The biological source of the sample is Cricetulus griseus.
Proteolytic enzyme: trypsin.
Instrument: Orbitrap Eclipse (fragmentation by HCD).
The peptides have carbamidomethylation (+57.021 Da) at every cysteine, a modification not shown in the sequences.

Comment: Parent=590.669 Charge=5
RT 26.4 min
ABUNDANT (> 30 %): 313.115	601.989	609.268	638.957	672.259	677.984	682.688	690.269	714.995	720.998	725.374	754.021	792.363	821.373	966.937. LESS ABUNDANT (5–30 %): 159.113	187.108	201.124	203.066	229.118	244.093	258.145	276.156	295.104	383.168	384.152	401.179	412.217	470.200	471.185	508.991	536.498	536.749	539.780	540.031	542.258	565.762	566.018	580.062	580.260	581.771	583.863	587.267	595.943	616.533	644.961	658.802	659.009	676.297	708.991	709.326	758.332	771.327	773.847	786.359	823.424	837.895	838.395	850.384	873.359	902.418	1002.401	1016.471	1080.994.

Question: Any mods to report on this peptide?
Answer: None to report.

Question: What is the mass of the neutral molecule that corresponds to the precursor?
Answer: The m/z less the proton mass (1.00728), all multiplied by 5, is 2948.309 Da.

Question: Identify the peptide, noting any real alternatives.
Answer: QSNASSDVEVEEKETVSKEDTDHEEK
Reliability: high

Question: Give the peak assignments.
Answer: 720.998 y18^3+ | 677.984 y17^3+ | 754.021 y19^3+ | 792.363 y20^3+ | 821.373 y21^3+ | 313.115 b3-NH3 | 672.259 b7-H2O | 690.269 b7 | 966.937 y16^2+ | 609.268 y10^2+ | 384.152 b4-NH3 | 644.961 y16^3+ | 187.108 internal VS | 1002.401 y8 | 850.384 y22^3+ | 201.124 internal TV | 542.258 y4 | 1016.471 y17^2+ | 229.118 internal VE | 838.395 y14^2+ iso1 | 383.168 b4-H2O | 709.326 y12^2+ | 401.179 b4 | 902.418 y15^2+ | 470.200 b5-H2O | 276.156 y2 | 159.113 internal VS-CO | 873.359 y7 | 837.895 y14^2+ | 1080.994 y18^2+ | 773.847 y13^2+ | 587.267 precursor-NH3^5+ | 203.066 internal SD | 771.327 b8-H2O | 258.145 y2-H2O | 758.332 y6 | 658.802 y11^2+ | 471.185 b5-NH3

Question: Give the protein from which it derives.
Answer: PC4 and SFRS1-interacting protein (Psip1, A0A061IJB5), residues 101 to 126; it is shared, with other genes numbering 1.

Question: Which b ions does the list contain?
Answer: b4 and b7.